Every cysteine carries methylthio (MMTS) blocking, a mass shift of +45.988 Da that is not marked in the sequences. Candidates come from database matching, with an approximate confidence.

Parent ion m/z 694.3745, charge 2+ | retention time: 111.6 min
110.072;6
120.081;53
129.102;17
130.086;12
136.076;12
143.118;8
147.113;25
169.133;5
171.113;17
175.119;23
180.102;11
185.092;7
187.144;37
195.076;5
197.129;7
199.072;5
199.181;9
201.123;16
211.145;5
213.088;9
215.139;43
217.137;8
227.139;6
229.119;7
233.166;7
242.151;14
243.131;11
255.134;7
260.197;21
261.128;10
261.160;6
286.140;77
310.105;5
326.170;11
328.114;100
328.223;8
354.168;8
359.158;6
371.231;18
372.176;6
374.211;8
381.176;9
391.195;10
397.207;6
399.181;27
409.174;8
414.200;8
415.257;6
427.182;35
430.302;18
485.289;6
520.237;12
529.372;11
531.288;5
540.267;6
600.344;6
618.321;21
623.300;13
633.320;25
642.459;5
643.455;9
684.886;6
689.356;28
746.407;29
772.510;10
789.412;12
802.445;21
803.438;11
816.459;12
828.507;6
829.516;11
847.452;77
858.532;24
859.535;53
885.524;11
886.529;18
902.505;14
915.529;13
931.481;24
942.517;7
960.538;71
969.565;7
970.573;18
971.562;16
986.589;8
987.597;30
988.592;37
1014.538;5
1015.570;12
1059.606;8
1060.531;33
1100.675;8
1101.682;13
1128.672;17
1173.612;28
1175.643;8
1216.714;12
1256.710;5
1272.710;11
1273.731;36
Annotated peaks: y1 +R (175.119), y4 +QLD (531.288), y5 +S (618.321), y6 +A (689.356), y7 +L (802.445), y8 +E (931.481), y9 +E (1060.531), y10 +L (1173.612), b2 +TL (215.139), b3 +L (328.223), b2-18 (197.129), a2 (187.144)
Match: TLLEELASQLDR (0.99)
Bond coverage: 8 of 11
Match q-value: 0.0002
Neutral mass: 1386.734 Da
Order not fixed by the main ion series: T1-L2, Q9-D11
Probably mixed in: IGDLQSEIVGLLK (2+), giving y1 (147.113), b2 (171.113), y2 (260.197), b3 (286.140), y4 (430.302), y5 (529.372), y6 (642.459), y8 (858.532), y9 (986.589)

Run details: Sample organism: Rattus norvegicus. The peptides come from proteins digested with trypsin. Fragmentation was carried out by HCD, with Orbitrap Exploris 480 as the instrument.